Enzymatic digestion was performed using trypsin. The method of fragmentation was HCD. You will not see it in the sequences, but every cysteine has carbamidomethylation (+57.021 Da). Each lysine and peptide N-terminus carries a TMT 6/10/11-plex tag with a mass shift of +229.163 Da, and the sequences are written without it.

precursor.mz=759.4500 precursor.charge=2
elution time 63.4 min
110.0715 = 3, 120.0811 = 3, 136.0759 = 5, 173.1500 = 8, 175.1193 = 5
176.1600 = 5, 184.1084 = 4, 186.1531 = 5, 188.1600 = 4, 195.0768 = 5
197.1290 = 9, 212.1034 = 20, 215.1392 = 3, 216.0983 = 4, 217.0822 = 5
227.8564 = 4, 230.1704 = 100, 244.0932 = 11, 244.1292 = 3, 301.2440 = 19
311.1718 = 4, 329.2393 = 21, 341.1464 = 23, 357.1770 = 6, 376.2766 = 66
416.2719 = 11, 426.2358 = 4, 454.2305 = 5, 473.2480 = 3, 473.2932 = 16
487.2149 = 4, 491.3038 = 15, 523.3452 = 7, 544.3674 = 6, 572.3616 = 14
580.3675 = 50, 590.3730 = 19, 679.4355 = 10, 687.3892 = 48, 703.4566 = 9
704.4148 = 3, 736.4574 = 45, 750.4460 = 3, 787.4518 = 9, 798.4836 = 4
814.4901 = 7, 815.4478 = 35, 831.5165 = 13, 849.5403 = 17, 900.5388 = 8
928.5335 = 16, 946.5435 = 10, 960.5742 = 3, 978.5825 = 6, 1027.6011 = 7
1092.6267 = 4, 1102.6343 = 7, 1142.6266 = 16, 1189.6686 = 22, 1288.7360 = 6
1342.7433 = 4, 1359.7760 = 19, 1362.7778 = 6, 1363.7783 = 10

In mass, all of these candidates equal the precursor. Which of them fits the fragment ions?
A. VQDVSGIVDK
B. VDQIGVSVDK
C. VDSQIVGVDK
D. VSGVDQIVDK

The answer is VSGVDQIVDK, option D.

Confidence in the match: 99%
Assigned peaks: 216.0983 -> int DQ-28, 230.1704 -> whole tag, 244.0932 -> int DQ, 244.1292 -> int SGV, 301.2440 -> a1, 329.2393 -> b1, 357.1770 -> int DQI, 376.2766 -> y1, 416.2719 -> b2, 473.2932 -> b3, 491.3038 -> y2, 544.3674 -> a4, 572.3616 -> b4, 590.3730 -> y3, 687.3892 -> b5, 703.4566 -> y4, 750.4460 -> p-18(2+), 787.4518 -> a6, 814.4901 -> y5-17, 815.4478 -> b6, 831.5165 -> y5, 900.5388 -> a7, 928.5335 -> b7, 946.5435 -> y6, 1027.6011 -> b8, 1102.6343 -> y8, 1142.6266 -> b9, 1189.6686 -> y9